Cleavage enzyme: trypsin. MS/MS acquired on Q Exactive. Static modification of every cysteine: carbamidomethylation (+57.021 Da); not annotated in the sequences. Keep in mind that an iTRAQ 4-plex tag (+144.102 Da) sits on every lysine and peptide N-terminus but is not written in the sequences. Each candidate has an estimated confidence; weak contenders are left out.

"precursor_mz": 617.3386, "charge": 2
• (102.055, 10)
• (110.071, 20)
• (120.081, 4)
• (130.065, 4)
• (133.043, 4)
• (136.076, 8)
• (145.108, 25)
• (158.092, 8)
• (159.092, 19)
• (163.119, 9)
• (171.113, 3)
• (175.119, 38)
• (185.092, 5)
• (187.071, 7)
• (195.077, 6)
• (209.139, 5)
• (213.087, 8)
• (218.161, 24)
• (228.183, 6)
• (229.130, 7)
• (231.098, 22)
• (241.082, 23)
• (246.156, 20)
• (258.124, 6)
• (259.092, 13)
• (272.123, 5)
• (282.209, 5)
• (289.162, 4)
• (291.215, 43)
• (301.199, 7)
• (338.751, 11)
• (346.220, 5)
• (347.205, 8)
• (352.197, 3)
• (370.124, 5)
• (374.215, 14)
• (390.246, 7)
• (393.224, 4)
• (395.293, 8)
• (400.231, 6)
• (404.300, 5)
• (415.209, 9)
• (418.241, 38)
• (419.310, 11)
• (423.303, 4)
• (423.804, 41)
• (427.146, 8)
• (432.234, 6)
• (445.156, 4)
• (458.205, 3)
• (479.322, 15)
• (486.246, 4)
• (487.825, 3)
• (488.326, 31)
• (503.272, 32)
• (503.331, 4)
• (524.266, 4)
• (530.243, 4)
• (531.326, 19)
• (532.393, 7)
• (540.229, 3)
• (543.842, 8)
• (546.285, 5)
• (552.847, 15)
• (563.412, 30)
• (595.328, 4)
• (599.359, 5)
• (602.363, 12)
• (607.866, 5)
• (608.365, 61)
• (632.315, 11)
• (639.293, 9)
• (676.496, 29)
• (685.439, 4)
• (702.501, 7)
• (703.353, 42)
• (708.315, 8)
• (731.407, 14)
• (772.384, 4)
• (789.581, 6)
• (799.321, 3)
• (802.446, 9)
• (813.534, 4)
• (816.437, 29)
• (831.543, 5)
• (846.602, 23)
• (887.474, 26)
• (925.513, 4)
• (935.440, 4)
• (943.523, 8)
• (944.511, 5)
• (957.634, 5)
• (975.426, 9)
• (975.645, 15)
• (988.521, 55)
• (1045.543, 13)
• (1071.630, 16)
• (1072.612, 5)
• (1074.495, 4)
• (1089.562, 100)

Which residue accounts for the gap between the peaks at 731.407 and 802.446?
Delta = 71.039; match: alanine (A) (residue mass 71.037).

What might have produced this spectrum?
* TTAIAEAWAR (prob. 99%)

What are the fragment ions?
b8 988.521
y6 703.353
y1 175.119
b3 418.241
y4 503.272
y7 816.437
y8 887.474
tag ion 145.108
a1 218.161
b1 246.156
imm. W 159.092
b4 531.326
b6 731.407
b5 602.363
y5 632.315
imm. E 102.055
y3-NH3 415.209
b7 802.446
b2 347.205
y1-NH3 158.092
y2-NH3 229.130
a3 390.246
b3-H2O 400.231
y3 432.234
int AEA 272.123
a4 503.331
y4-NH3 486.246
int AEAW 458.205

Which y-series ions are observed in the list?
y1, y3, y4, y5, y6, y7 and y8.

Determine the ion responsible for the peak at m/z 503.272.
The ion y4 gives the peak at m/z 503.272; it corresponds to the last 4 residues (AWAR), charge 1+.

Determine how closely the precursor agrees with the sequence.
Theoretical m/z 617.3390; mass error -0.7 ppm.